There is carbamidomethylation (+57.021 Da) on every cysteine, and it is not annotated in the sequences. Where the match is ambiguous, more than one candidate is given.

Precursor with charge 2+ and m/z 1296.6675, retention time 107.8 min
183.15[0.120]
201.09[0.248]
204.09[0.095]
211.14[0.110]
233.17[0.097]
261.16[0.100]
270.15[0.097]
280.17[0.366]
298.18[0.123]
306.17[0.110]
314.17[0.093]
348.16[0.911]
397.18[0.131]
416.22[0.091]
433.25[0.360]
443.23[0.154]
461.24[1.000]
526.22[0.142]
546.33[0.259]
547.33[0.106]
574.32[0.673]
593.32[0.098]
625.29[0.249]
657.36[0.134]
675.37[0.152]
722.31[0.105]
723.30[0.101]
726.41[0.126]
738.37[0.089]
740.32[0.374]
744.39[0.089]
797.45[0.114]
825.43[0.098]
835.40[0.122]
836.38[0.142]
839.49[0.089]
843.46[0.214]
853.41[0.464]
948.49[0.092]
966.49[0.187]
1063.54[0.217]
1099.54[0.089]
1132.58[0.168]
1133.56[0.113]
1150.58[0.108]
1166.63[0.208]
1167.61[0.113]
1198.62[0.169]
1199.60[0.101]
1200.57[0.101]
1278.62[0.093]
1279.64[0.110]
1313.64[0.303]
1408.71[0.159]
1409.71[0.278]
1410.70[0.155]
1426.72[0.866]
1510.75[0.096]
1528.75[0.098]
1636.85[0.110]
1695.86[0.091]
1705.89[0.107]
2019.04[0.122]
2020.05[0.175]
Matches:
1) AEFILPNGQEVDLPISYLTSVSSL, fairly high
Calculated mass: 2591.3371 Da; Error: -6.4 ppm; Explained intensity: 59%; Cleavages seen: 11 of 23; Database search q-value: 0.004; Protein match: Microtubule-associated protein 1B (MAP1B, P46821); Observed mass: 2591.320 Da; Residues whose order the peaks leave open: A1-E2, P6-E10, P14-I15, S16-L18, T19-V21, S22-L24
Fragment ions: y(3) 306.17 | y(6) 593.32 | y(11) 1166.63 | y(19) 2019.04 | b(2) 201.09 | b(3) 348.16 | b(4) 461.24 | b(5) 574.32 | b(10) 1099.54 | b(11) 1198.62 | b(12) 1313.64 | b(13) 1426.72 | b(15) 1636.85 | b(4)-H2O 443.23 | b(13)-H2O 1408.71 | b(16)-H2O 1705.89 | a(4) 433.25 | a(5) 546.33 | int. LP-CO 183.15 | int. LP 211.14 | int. FI-CO 233.17 | int. FI 261.16 | int. PIS-H2O 280.17 | int. PIS 298.18 | int. PNGQ 397.18 | int. PNGQE 526.22 | int. PISYLT 675.37 | y(19) iso1 2020.05

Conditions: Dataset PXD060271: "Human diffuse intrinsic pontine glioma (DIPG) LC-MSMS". Sample species: Homo sapiens. Recorded for this sample: material: cells; extract: anti-Flag immunoprecipitation. The protease used was trypsin. The fragmentation method was HCD, and the measurements were made on Q Exactive HF.